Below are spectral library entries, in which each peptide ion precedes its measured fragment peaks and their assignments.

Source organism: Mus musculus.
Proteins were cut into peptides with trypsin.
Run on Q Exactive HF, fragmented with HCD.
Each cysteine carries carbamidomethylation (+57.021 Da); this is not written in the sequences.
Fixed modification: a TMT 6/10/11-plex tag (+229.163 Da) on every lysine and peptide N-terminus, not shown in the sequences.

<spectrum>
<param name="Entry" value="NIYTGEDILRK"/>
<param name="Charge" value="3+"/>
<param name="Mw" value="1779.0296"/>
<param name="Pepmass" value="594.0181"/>
<masses>120.0811 124.3071 136.0759 157.0610 158.0926 173.1499 175.1193 176.1600 186.1533 187.0848 188.1599 190.0948 196.3357 200.1396 201.1236 230.1705 230.1768 230.9290 248.1809 261.7180 266.8941 301.4238 316.2181 344.2128 345.1973 376.2754 377.2373 379.7767 382.1675 385.4746 395.9433 401.2876 416.2332 429.3028 444.3039 455.8052 457.2968 470.2473 515.3503 601.4169 604.4307 620.3616 628.4358 659.4097 696.8572 716.4496 721.4096 725.2498 725.2881 741.5184 758.5444 763.8138 778.4300 811.9584 838.3487 861.9780 1000.2437 1022.5013 1059.6348 1143.6531 1160.6862 1265.6517 1448.7533 1465.7760</masses>
<heights>4 3 21 4 4 5 6 5 4 10 14 4 3 4 5 100 7 3 35 3 3 34 5 44 4 32 3 4 3 3 3 18 3 13 3 5 27 4 10 11 3 14 16 3 3 3 5 11 5 4 4 3 5 6 3 3 3 14 3 4 3 5 3 4</heights>
<label>"" "" "Y immonium" "" "" "" "" "" "" "" "" "" "" "" "" "intact tag" "" "" "" "" "" "" "a(1)" "b(1)" "" "y(1)" "" "y(4)^2" "" "" "" "" "" "a(2)" "" "" "b(2)" "" "y(2)-17" "" "" "b(3)" "y(3)-17" "" "" "" "b(4)" "" "" "y(4)-17" "y(4)" "" "b(5)" "" "" "" "" "b(7)" "y(7)" "y(8)-17" "y(8)" "" "" ""</label>
</spectrum>
Posterior probability: 0.99

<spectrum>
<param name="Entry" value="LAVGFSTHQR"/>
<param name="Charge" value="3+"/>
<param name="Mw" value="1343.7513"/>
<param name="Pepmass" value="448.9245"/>
<masses>120.0811 143.1182 155.0927 158.0923 175.1190 177.1023 185.1487 195.0878 199.1646 214.0470 214.0537 220.6220 225.1350 230.1704 230.1764 239.1139 248.1144 248.1809 249.0985 258.1653 264.1091 266.1249 268.1407 269.1247 271.1457 285.1673 286.1509 286.1969 290.1252 290.1824 300.1757 301.4263 303.1774 308.1353 314.1913 315.1990 315.2590 326.1461 343.1725 343.2538 380.2038 386.2963 388.1727 405.2000 406.1832 414.2911 423.2097 440.2365 454.2050 485.3648 497.2581 513.3600 524.2586 526.3920 541.2844 570.3814 592.2962 610.3058 628.3162 689.4545 717.4507 775.3847 786.4728 832.4050</masses>
<heights>100 2 3 3 18 5 4 2 6 6 4 6 2 25 2 7 3 7 3 2 2 6 3 3 1 2 9 2 2 2 2 4 15 2 5 7 14 3 1 34 1 10 2 2 3 70 6 18 2 7 1 22 2 2 11 38 4 2 17 5 4 3 1 5</heights>
<label>"F immonium" "" "" "y(1)-17" "y(1)" "" "" "" "" "" "" "y(3)^2" "" "intact tag" "" "internal TH" "" "" "" "" "" "internal HQ" "" "" "y(4)^2" "y(2)-18" "y(2)-17" "" "" "" "" "" "y(2)" "internal STH-18" "" "" "a(1)" "internal STH" "" "b(1)" "" "a(2)" "" "" "" "b(2)" "y(3)-17" "y(3)" "internal STHQ" "a(3)" "" "b(3)" "y(4)-17" "" "y(4)" "b(4)" "" "y(5)-18" "y(5)" "a(5)" "b(5)" "y(6)" "b(6)-18" "y(7)"</label>
</spectrum>
Posterior probability: 0.99

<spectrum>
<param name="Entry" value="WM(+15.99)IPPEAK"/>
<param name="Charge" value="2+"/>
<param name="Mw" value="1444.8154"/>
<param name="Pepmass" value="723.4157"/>
<masses>133.0431 133.0860 136.0757 149.0265 149.0388 151.0233 154.0612 158.0924 159.0918 167.0369 173.1497 175.0545 175.1190 175.1564 176.1597 186.1531 188.0706 188.1596 193.0529 193.0652 195.0608 197.0670 206.0925 219.0808 225.1598 230.1703 230.1763 249.1596 263.1070 301.4265 307.1330 321.1554 324.1551 365.2380 376.2752 388.2542 393.2332 416.2489 439.2118 447.3126 451.2661 471.2910 499.2865 524.2739 558.3629 563.2849 564.3505 576.3553 584.3754 590.3292 595.3107 612.3353 612.3706 616.3431 648.3734 671.3930 673.4082 674.3616 676.3686 703.3696 770.4611 839.3740 865.3542 882.3802</masses>
<heights>6 5 28 8 5 4 7 7 5 4 7 4 28 4 5 5 8 7 6 58 24 5 7 12 5 100 6 5 10 7 8 14 5 9 17 26 19 28 4 18 6 6 42 21 4 27 18 7 12 19 16 6 18 5 8 5 30 16 5 10 73 6 13 10</heights>
<label>"" "" "" "" "" "" "" "" "W immonium" "" "" "" "" "" "" "" "" "" "" "" "" "" "" "" "" "intact tag" "" "" "" "" "" "" "internal PPE" "" "y(1)" "a(1)" "" "b(1)" "" "y(2)" "" "" "b(2)-64" "" "" "b(2)" "" "y(3)" "" "" "" "" "b(3)-64" "" "a(3)" "" "y(4)" "" "b(3)" "" "y(5)" "" "" ""</label>
</spectrum>
Posterior probability: 0.99

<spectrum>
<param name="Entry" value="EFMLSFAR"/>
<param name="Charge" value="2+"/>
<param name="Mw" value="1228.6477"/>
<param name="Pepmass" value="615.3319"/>
<masses>120.0810 136.0759 145.2228 149.5345 158.0923 159.0917 175.1189 175.1562 176.1596 178.9458 188.1597 207.1128 229.1293 230.1703 230.1763 235.2778 237.8959 247.1964 248.1807 248.1872 268.5385 279.1159 279.3399 288.2030 301.2068 301.4233 301.4337 308.1343 315.2590 317.2025 323.9082 331.2172 343.2539 359.2122 376.2748 416.2004 416.8586 430.2865 430.3145 458.0845 471.0075 471.3145 477.8507 480.2539 506.2820 512.3983 535.3192 552.3770 585.3804 593.3408 609.3262 637.3215 640.6475 726.2288 746.6538 750.4057 819.4268 837.4374 844.2032 871.4496 1005.7807 1072.5259 1073.5271 1254.9402</masses>
<heights>55 7 4 4 23 6 42 4 6 5 8 6 17 100 13 4 4 4 75 6 4 8 4 4 4 52 10 6 7 6 40 7 18 17 28 5 7 7 4 8 4 5 25 5 24 4 4 4 6 5 6 35 4 14 4 23 8 15 5 7 5 6 9 4</heights>
<label>"F immonium" "" "" "" "y(1)-17" "" "y(1)" "" "" "" "" "" "y(2)-17" "intact tag" "" "" "" "" "" "" "" "" "" "" "" "" "" "" "" "" "" "a(1)" "" "b(1)" "" "" "" "" "" "" "" "" "" "y(4)" "b(2)" "" "" "" "" "y(5)" "a(3)" "b(3)" "" "" "" "b(4)" "b(5)-18" "b(5)" "" "y(7)" "" "" "" ""</label>
</spectrum>
Posterior probability: 0.99

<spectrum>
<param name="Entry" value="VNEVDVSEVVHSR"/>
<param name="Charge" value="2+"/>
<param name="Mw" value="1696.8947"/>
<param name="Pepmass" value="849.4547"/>
<masses>158.0924 173.1497 175.1190 175.1563 176.1599 186.1530 188.1597 197.0922 199.0715 213.4149 213.4201 217.0821 224.1140 225.0984 229.1671 230.1703 230.1766 237.1346 244.0926 245.1247 248.1809 262.1507 301.2433 301.4291 312.1187 316.1500 321.1667 329.2381 330.1295 339.1777 343.1609 346.2653 375.2718 376.2752 382.1829 399.2095 443.2813 458.1875 473.3285 481.2529 498.2777 544.3295 572.3245 580.3206 597.3465 671.3932 786.4196 813.4206 885.4883 894.4776 912.4901 954.5087 972.5171 1010.4899 1027.5155 1073.5651 1101.5641 1126.5819 1200.6324 1299.6932 1369.6671 1539.7745 1540.7750 1543.7797</masses>
<heights>6 7 22 2 3 7 7 3 3 3 36 11 2 10 3 100 10 12 3 3 15 9 27 10 7 8 3 22 10 3 6 2 2 12 15 7 12 3 35 3 3 14 23 3 14 11 36 8 8 2 32 6 9 3 14 3 11 8 11 5 10 6 14 11</heights>
<label>"y(1)-17" "" "y(1)" "" "" "" "" "" "internal SE-18" "" "" "internal SE" "" "internal HS" "" "intact tag" "" "internal VH" "internal NE" "y(2)-17" "" "y(2)" "a(1)" "" "" "internal VSE" "" "b(1)" "" "" "internal NEV" "" "" "" "y(3)-17" "y(3)" "b(2)" "internal NEVD" "" "y(4)-17" "y(4)" "a(3)" "b(3)" "y(5)-17" "y(5)" "b(4)" "b(5)" "y(7)" "b(6)" "y(8)-18" "y(8)" "b(7)-18" "b(7)" "y(9)-17" "y(9)" "a(8)" "b(8)" "y(10)" "b(9)" "b(10)" "y(12)" "" "" ""</label>
</spectrum>
Posterior probability: 0.99

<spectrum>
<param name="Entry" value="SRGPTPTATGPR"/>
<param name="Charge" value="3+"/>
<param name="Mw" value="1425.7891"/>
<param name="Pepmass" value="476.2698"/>
<masses>136.0757 140.0818 155.0816 158.0924 171.1129 175.1190 181.0974 199.1077 212.1394 213.2267 215.1140 230.1704 230.1766 237.1553 247.1968 248.1808 252.1342 255.1451 257.8954 272.1716 277.9215 301.4199 301.4308 312.1664 319.9138 323.8633 324.8354 329.1931 336.8618 337.9248 338.8506 338.8600 350.1932 350.7186 356.8251 363.8648 369.1881 376.2755 386.2146 386.8175 398.8174 398.8539 413.2143 415.8781 416.8281 430.2403 431.2816 456.2768 463.7668 485.2872 485.3034 501.2780 513.2983 535.8111 565.2823 566.2853 602.3257 655.3521 667.3723 699.3787 711.4004 756.3997 795.4128 954.4991</masses>
<heights>7 4 6 16 10 39 4 7 4 30 5 34 4 6 7 29 4 18 13 6 4 4 6 11 9 8 9 8 6 97 5 5 5 4 4 4 6 8 26 7 100 13 2 6 27 10 4 8 7 6 4 15 40 5 12 15 20 4 6 25 8 5 3 5</heights>
<label>"" "" "" "y(1)-17" "" "y(1)" "" "" "" "" "" "intact tag" "" "b(2)^2" "" "" "" "y(2)-17" "" "y(2)" "" "" "" "y(3)-17" "" "" "" "y(3)" "" "" "" "" "y(7)^2" "" "" "" "" "" "" "" "" "" "y(4)-17" "" "" "y(4)" "" "b(2)-17" "b(7)^2" "" "" "y(5)" "b(3)-17" "" "" "" "y(6)" "" "" "y(7)" "b(5)-17" "" "" "y(10)"</label>
</spectrum>
Posterior probability: 0.99